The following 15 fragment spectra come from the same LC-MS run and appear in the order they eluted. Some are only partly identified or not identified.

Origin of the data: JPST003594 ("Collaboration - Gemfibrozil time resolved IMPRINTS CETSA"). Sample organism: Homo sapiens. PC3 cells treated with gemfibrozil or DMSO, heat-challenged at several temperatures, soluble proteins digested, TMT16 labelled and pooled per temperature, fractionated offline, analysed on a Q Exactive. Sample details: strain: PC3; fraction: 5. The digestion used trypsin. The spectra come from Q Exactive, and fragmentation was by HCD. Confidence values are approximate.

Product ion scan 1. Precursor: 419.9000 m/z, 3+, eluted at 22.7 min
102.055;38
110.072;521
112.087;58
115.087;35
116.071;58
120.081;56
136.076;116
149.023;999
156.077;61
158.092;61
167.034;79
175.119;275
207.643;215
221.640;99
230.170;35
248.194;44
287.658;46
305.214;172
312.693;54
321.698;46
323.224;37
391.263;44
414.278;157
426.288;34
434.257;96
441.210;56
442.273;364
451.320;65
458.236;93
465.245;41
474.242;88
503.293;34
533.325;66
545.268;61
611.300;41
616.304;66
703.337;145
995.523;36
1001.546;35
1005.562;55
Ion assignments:
110.07 immonium H
112.09 immonium R-NH3
158.09 y1-NH3
175.12 y1
221.64 b1(2+)
305.21 tag ion
312.69 b3-H2O(2+)
321.70 b3(2+)
414.28 a1
441.21 y4-NH3
442.27 b1
458.24 y4
545.27 y5
616.30 y6
703.34 y7
Proposed peptides: {"(tmtpro)-HISASPADR": "99%"}

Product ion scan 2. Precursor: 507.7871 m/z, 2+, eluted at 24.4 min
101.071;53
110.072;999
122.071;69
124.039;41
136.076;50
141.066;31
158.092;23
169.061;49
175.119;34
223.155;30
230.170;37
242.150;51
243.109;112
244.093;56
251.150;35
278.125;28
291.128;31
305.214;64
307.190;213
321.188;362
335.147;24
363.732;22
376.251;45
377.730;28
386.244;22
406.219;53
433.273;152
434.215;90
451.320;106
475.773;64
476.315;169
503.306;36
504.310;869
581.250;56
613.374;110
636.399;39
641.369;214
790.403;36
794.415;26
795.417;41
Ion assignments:
101.07 immonium Q
110.07 immonium H
223.16 int HL-CO
242.15 int LQ
243.11 y3-H2O
244.09 y3-NH3
251.15 int HL
305.21 tag ion
321.19 b4(2+)
376.25 b1
377.73 b5(2+)
433.27 b2
476.32 a3
504.31 b3
613.37 a4
641.37 b4
Proposed peptides: {"(tmtpro)-AGAHLQGG": "90%"}

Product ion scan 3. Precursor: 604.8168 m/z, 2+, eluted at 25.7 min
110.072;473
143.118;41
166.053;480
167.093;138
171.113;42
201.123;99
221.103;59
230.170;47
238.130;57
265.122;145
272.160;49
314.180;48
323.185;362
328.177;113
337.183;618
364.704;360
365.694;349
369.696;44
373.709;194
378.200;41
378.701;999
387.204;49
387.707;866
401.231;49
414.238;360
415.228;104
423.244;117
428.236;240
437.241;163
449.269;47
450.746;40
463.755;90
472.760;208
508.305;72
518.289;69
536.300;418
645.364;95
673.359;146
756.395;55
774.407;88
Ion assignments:
110.07 immonium H
143.12 int VA-CO
166.05 y1
171.11 int VA
201.12 y2-CH4SO
265.12 y2
272.16 y3-CH4SO
328.18 b4-H2O(2+)
337.18 b4(2+)
378.70 b5-H2O(2+)
387.71 b5(2+)
428.24 b6-H2O(2+)
437.24 b6(2+)
449.27 b2
463.76 b7-H2O(2+)
472.76 b7(2+)
508.31 a3
518.29 b3-H2O
536.30 b3
645.36 a4
673.36 b4
756.40 b5-H2O
774.41 b5
Proposed peptides: {"(tmtpro)-SGSHTVAVM(ox)": "99%"}

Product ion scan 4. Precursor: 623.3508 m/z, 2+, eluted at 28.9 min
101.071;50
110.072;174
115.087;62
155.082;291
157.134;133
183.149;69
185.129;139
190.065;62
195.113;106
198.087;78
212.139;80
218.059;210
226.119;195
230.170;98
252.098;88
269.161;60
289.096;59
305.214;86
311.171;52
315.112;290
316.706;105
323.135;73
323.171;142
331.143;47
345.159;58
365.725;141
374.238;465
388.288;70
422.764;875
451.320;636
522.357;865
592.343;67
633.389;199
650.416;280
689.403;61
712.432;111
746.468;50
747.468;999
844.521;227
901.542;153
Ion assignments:
101.07 immonium Q
155.08 int GP
157.13 a2
185.13 b2
190.07 int C(cam)G-CO
195.11 int PP
218.06 int C(cam)G
226.12 int PQ
289.10 int AC(cam)G
305.21 tag ion
315.11 int C(cam)GP
323.17 int PPQ
345.16 b3
365.73 y4-NH3(2+)
374.24 y4(2+)
422.76 y5(2+)
451.32 y1
522.36 y2
633.39 y3-NH3
650.42 y3
747.47 y4
844.52 y5
901.54 y6
Proposed peptides: {"IAC(cam)GPPQAK(tmtpro)": "99%"}

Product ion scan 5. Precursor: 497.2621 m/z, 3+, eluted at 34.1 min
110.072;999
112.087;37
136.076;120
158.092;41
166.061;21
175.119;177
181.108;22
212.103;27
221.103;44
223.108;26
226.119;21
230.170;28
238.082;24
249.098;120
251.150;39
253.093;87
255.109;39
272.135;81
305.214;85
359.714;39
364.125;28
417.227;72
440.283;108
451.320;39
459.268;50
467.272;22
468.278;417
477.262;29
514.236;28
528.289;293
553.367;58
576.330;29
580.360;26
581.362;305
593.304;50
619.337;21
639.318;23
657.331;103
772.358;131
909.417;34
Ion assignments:
110.07 immonium H
112.09 immonium R-NH3
136.08 immonium Y
158.09 y1-NH3
175.12 y1
251.15 int LH
253.09 int HD
272.14 y2-NH3
305.21 tag ion
359.71 b3(2+)
417.23 b4(2+)
440.28 a1
459.27 y4
468.28 b1
528.29 y5
553.37 a2
581.36 b2
639.32 y6-H2O
657.33 y6
772.36 y7
909.42 y8
Proposed peptides: {"(tmtpro)-YLHDES(-h2o)GLNR": "90%"}

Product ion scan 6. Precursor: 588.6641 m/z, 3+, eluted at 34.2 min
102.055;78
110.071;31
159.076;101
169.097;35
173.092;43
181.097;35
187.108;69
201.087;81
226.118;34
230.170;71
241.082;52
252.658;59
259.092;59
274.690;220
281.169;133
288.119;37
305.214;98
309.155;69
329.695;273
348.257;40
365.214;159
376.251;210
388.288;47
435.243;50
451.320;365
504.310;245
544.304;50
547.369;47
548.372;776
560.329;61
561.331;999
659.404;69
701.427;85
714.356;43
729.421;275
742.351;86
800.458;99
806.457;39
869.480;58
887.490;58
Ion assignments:
102.06 immonium E
159.08 int AS
169.10 int PA
173.09 int AE-CO
201.09 int AE
226.12 int GPA
241.08 int EE-H2O
259.09 int EE
274.69 y2(2+)
288.12 int SAE
305.21 tag ion
348.26 a1
376.25 b1
451.32 y1
504.31 b2
544.30 b3-NH3
548.37 y2
561.33 b3
659.40 y3-H2O
701.43 a5
729.42 b5
800.46 b6
806.46 y4
869.48 b7-H2O
887.49 b7
Proposed peptides: {"(tmtpro)-AQGPAASAEEPK(tmtpro)": "99%"}

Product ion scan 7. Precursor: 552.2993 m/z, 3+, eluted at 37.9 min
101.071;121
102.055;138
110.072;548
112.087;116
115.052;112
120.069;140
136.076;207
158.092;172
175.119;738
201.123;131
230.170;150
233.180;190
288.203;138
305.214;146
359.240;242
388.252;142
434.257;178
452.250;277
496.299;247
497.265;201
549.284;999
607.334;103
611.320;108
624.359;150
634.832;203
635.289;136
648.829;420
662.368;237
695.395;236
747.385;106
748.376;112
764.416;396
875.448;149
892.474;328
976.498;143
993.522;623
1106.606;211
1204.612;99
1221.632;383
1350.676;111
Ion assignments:
101.07 immonium Q
102.06 immonium E
110.07 immonium H
112.09 immonium R-NH3
158.09 y1-NH3
175.12 y1
288.20 y2
305.21 tag ion
359.24 y3
434.26 b1
496.30 y4
497.27 y9(2+)
549.28 b2
607.33 y5-NH3
611.32 y11(2+)
624.36 y5
648.83 b9(2+)
662.37 b3
695.40 y6
747.39 y7-NH3
764.42 y7
875.45 y8-NH3
892.47 y8
976.50 y9-NH3
993.52 y9
1106.61 y10
1204.61 y11-NH3
1221.63 y11
Proposed peptides: {"(tmtpro)-EDITQS(-h2o)AQHALR": "90%"}

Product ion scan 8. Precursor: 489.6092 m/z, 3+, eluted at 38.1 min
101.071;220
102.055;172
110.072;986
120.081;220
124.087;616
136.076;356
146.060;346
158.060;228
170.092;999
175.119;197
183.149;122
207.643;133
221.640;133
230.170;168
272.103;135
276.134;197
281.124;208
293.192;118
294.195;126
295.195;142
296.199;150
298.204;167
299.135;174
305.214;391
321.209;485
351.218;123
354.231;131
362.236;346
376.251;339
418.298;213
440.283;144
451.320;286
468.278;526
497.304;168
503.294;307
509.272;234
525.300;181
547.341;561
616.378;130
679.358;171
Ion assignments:
101.07 immonium Q
102.06 immonium E
175.12 y1
305.21 tag ion
376.25 b1
503.29 y4
616.38 y5
679.36 b4
Proposed peptides: {"(tmtpro)-ASSEATISQLR": "75%", "something else": "25%"}

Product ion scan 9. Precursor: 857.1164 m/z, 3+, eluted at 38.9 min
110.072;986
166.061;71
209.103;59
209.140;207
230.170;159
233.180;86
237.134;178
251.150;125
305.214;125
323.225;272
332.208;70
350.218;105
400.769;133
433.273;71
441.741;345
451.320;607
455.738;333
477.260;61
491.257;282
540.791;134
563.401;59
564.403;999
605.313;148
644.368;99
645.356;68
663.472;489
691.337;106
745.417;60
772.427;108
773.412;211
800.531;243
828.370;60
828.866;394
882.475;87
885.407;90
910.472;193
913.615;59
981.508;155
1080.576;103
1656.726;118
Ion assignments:
110.07 immonium H
209.10 int HA
209.14 int HV-CO
237.13 int HV
251.15 int IH
305.21 tag ion
350.22 int IHV
400.77 y4(2+)
433.27 b1
451.32 y1
455.74 b5(2+)
491.26 b6(2+)
540.79 b7(2+)
564.40 y2
605.31 b8(2+)
644.37 b3-H2O
645.36 b3-NH3
663.47 y3
691.34 b10(2+)
745.42 a4
773.41 b4
800.53 y4
828.87 b12(2+)
882.48 a5
885.41 b13(2+)
910.47 b5
913.62 y5
981.51 b6
1080.58 b7
1656.73 b12
Proposed peptides: {"(tmtpro)-QQTQ(-nh3)HAVEGDC(cam)DIHVLK(tmtpro)": "50%", "(tmtpro)-QQ(-nh3)TQHAVEGDC(cam)DIHVLK(tmtpro)": "15%", "something else": "35%"}

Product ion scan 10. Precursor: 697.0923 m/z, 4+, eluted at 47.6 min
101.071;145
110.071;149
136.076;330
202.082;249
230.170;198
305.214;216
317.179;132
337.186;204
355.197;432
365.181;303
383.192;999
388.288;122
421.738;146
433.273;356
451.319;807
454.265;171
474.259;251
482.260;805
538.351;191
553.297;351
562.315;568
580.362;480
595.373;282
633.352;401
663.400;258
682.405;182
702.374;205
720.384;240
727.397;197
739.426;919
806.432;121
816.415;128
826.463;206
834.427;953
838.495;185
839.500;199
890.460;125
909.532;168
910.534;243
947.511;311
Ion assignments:
101.07 immonium Q
136.08 immonium Y
202.08 int SN
305.21 tag ion
355.20 y3-H2O(2+)
433.27 b1
451.32 y1
562.32 b2
580.36 y2
633.35 b3
663.40 y3-CH4SO
702.37 b4-H2O
720.38 b4
727.40 y3
806.43 a5
816.42 b5-H2O
826.46 y4-CH4SO
834.43 b5
890.46 y4
947.51 b6
Proposed peptides: {"(tmtpro)-QEASNLLQESNC(cam)SQYM(ox)EK(tmtpro) picked at isotope +2": "95%"}

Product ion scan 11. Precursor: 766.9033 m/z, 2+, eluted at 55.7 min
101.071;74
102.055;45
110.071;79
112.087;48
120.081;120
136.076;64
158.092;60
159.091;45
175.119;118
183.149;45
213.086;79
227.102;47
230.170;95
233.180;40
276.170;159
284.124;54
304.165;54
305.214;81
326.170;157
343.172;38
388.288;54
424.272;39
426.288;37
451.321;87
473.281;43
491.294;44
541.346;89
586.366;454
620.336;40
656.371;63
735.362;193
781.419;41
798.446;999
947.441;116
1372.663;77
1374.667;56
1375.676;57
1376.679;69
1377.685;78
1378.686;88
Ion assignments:
101.07 immonium Q
102.06 immonium E
112.09 immonium R-NH3
158.09 y1-NH3
159.09 immonium W
175.12 y1
213.09 int DP
305.21 tag ion
326.17 int PDL
343.17 y3-NH3
473.28 y4
491.29 b1
586.37 y5
620.34 b2
735.36 b3
781.42 y7-NH3
798.45 y7
947.44 b5
Proposed peptides: {"(tmtpro)-WEDPDLLQGR": "99%"}

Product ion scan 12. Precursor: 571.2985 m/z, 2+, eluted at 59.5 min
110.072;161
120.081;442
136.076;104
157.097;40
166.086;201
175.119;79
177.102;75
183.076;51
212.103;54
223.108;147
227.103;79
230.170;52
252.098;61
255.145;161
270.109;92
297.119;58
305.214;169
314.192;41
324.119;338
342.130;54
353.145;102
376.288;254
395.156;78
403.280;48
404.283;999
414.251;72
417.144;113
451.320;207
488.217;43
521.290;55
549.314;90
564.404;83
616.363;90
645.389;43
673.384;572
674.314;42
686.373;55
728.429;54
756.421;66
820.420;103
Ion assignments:
120.08 immonium F
157.10 int VG
166.09 y1
223.11 y2
270.11 int PDG
305.21 tag ion
376.29 a1
404.28 b1
417.14 int PDGM(ox)
616.36 b3
645.39 a4
673.38 b4
674.31 y7-CH4SO
756.42 b5-CH4SO
820.42 b5
Proposed peptides: {"(tmtpro)-VPDGM(ox)VGF": "99%"}

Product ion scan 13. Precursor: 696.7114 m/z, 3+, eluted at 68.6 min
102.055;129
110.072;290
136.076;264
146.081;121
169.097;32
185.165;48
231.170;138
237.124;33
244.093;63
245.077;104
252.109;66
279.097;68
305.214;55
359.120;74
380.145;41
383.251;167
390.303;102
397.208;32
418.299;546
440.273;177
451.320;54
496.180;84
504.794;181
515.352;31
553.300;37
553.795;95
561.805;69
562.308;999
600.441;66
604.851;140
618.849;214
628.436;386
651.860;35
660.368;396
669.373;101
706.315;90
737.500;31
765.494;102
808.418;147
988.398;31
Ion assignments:
102.06 immonium E
110.07 immonium H
136.08 immonium Y
231.17 y2
244.09 int NE
245.08 int ED
252.11 int HN
279.10 int YD
305.21 tag ion
359.12 int NED
380.15 int TYD
383.25 b4(2+)
390.30 a1
418.30 b1
440.27 b5(2+)
496.18 int HNED
504.79 b6(2+)
515.35 b2
553.30 b7-H2O(2+)
553.80 b7-NH3(2+)
562.31 b7(2+)
600.44 a3
618.85 b8(2+)
628.44 b3
660.37 b9-H2O(2+)
669.37 b9(2+)
706.32 int PIHNED
737.50 a4
765.49 b4
808.42 b11(2+)
Proposed peptides: {"(tmtpro)-IPIHNEDITYDELVL": "99%"}

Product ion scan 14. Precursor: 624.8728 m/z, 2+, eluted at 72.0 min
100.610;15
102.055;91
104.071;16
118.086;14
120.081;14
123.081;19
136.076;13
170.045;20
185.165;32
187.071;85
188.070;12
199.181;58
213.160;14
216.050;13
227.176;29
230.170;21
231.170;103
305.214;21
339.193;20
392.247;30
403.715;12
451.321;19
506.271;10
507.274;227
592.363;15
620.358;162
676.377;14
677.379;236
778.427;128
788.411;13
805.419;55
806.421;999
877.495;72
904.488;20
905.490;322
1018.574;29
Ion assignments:
102.06 immonium E
118.09 y1
187.07 int GE
199.18 int IL-CO
213.16 y2-H2O
227.18 int IL
231.17 y2
305.21 tag ion
392.25 b1
507.27 b2
592.36 a3
620.36 b3
677.38 b4
778.43 a5
788.41 b5-H2O
806.42 b5
877.50 a6
905.49 b6
1018.57 b7
Proposed peptides: {"(tmtpro)-SDIGEVILV": "99%"}

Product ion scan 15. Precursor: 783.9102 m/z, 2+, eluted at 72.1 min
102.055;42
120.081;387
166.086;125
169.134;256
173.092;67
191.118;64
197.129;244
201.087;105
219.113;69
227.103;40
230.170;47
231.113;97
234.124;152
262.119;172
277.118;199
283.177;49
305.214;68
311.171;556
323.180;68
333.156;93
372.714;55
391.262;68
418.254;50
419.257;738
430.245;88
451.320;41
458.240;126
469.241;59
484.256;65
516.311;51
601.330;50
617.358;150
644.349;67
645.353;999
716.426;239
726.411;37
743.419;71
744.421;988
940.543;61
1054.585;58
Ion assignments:
102.06 immonium E
120.08 immonium F
166.09 y1
169.13 int VP-CO
173.09 int AE-CO
191.12 int FA-CO
197.13 int VP
201.09 int AE
219.11 int FA
227.10 int PE
234.12 int NF-CO
262.12 int NF
277.12 y2-H2O
305.21 tag ion
311.17 int PVN
333.16 int NFA
391.26 a1
419.26 b1
458.24 int PVNF
516.31 b2
617.36 a3
645.35 b3
716.43 a4
726.41 b4-H2O
744.42 b4
940.54 b6
1054.59 b7
Proposed peptides: {"(tmtpro)-NPEVPVNFAEF": "99%"}